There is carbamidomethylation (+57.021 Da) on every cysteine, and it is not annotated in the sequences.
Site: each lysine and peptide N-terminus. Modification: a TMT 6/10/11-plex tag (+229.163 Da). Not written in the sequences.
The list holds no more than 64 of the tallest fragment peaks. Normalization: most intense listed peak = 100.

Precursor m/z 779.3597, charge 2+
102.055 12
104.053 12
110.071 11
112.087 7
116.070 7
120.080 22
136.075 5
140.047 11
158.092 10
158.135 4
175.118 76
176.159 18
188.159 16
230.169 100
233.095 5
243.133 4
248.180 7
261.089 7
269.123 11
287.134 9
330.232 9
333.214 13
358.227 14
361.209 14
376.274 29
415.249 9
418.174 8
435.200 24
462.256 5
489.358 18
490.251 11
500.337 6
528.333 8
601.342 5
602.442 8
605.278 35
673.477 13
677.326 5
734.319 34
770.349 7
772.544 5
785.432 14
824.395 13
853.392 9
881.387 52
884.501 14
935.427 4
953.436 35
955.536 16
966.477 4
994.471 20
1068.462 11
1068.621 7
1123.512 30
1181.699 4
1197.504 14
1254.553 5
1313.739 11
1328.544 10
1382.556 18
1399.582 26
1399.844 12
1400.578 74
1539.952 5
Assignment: MEDEFIEMER
Probability: 99%
Competing matches: none close
Chemical formula: C63[13C]4H105N14[15N]O23S2
Calculated mass: 1556.7054 Da
Share of listed intensity explained: 59%
Backbone bonds with an ion: 9 of 9
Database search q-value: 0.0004
Source protein: Uncharacterized protein (NEMVEDRAFT_v1g160716, A7RMW0)
Taxon: Nematostella vectensis
Stretches of unproven order: none
What each peak is: 102.055 imm. E, 104.053 imm. M, 112.087 imm. R-NH3, 120.080 imm. F, 158.092 y1-NH3, 175.118 y1, 230.169 tag ion, 233.095 int EM-CO, 243.133 int IE, 261.089 int EM, 287.134 y2-NH3, 333.214 a1, 361.209 b1, 418.174 y3-NH3, 435.200 y3, 462.256 a2, 490.251 b2, 605.278 b3, 677.326 y5, 734.319 b4, 770.349 p-H2O++, 824.395 y6, 853.392 a5, 881.387 b5, 935.427 y7-H2O, 953.436 y7, 966.477 a6, 994.471 b6, 1068.462 y8, 1123.512 b7, 1197.504 y9, 1254.553 b8

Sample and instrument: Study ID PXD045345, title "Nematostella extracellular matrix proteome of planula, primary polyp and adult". Derived from Nematostella vectensis. Sample conditions: material: decellularized mesoglea (extracellular matrix). Digestion enzyme: trypsin. Which instrument? Q Exactive.